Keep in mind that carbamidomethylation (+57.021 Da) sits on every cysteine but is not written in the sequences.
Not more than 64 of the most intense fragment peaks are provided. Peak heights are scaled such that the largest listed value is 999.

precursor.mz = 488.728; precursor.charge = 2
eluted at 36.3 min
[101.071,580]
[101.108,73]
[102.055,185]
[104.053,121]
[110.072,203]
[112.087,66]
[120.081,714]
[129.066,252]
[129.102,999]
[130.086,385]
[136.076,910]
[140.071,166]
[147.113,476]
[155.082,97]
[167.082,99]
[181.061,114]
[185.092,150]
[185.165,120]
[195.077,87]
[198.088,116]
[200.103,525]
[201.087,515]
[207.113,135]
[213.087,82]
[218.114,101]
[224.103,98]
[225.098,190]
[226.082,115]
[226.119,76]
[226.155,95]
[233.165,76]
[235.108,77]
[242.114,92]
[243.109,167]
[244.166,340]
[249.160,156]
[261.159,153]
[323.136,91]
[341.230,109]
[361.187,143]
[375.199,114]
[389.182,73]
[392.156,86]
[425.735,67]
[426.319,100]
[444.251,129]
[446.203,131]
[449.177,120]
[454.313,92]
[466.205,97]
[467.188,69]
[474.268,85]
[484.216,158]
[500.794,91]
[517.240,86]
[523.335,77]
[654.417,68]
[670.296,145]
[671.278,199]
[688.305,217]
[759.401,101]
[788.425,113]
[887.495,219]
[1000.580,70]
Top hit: QNPSGFGAQA (90%)
Bond coverage: 4 of 9; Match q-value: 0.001; Protein: UDP-glucose 4-epimerase (Gale, Q8R059); Protein positions: 338-347; Protein's organism: Mus musculus; Residues the ladder does not order: Q1-N2, P3-G5, F6-G7, Q9-A10
Matched peaks:
218.11 → y2
243.11 → b2
484.22 → b5
688.31 → b7
200.10 → y2-H2O
201.09 → y2-NH3
225.10 → b2-H2O
226.08 → b2-NH3
323.14 → b3-NH3
466.21 → b5-H2O
467.19 → b5-NH3
670.30 → b7-H2O
671.28 → b7-NH3
101.07 → a1
224.10 → internal PSG-H2O
242.11 → internal PSG
389.18 → internal PSGF
446.20 → internal PSGFG
517.24 → internal PSGFGA
120.08 → imm. F

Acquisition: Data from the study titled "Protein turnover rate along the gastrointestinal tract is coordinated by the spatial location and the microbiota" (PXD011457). In terms of species, the sample is from Mus musculus. Epithelial cells were lysed in boiling SDS buffer, digested with LysC by FASP and fractionated by SAX into pH fractions. Mucus samples were prepared by FASP with guanidinium chloride. Analysis was by nanoLC-MS/MS on a Q Exactive. The peptide ions were fragmented by HCD.